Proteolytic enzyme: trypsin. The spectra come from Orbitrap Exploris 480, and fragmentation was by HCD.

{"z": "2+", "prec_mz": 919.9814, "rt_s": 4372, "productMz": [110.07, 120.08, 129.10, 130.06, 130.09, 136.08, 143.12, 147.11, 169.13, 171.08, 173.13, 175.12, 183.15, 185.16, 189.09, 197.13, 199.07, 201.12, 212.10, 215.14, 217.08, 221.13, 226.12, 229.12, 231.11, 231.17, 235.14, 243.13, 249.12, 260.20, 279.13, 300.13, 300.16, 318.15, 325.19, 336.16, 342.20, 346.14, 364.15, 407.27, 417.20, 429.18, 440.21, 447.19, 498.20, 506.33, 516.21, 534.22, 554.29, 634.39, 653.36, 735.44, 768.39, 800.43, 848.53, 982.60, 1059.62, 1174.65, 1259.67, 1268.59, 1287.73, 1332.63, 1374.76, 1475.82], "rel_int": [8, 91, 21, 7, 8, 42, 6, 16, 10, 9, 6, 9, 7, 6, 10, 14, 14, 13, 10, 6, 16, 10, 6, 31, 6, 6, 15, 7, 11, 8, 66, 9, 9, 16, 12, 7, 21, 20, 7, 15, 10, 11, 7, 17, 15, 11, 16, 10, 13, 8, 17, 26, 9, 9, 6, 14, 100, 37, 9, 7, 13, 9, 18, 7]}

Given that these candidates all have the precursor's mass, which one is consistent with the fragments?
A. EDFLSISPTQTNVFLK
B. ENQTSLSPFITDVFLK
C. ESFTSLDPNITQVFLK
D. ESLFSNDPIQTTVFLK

C, sequence ESFTSLDPNITQVFLK. Counting the matched b and y ions gives 4 for A, 4 for B, 14 for C and 5 for D.

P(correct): 99%
Annotation: y9 (1059.62); immonium F (120.08); y10 (1174.65); int. LD (229.12); y6 (735.44); y1-H2O (129.10); b3-H2O (346.14); y12 (1374.76); b4-H2O (447.19); int. PNITQV (653.36); y1 (147.11); b2 (217.08); y3 (407.27); b2-H2O (199.07); int. IT-H2O (197.13); int. SL (201.12); y11 (1287.73); int. PNITQ (554.29); int. PNI (325.19); y4 (506.33); int. FT (249.12); int. TSLD (417.20); int. PN (212.10); a2 (189.09); int. FT-CO (221.13); b5-H2O (534.22); y5 (634.39); y1-NH3 (130.09); y2 (260.20); a3 (336.16); b3 (364.15); y13 (1475.82); int. LDPN (440.21); int. FT-H2O (231.11); int. SL-CO (173.13); int. IT (215.14); y7 (848.53)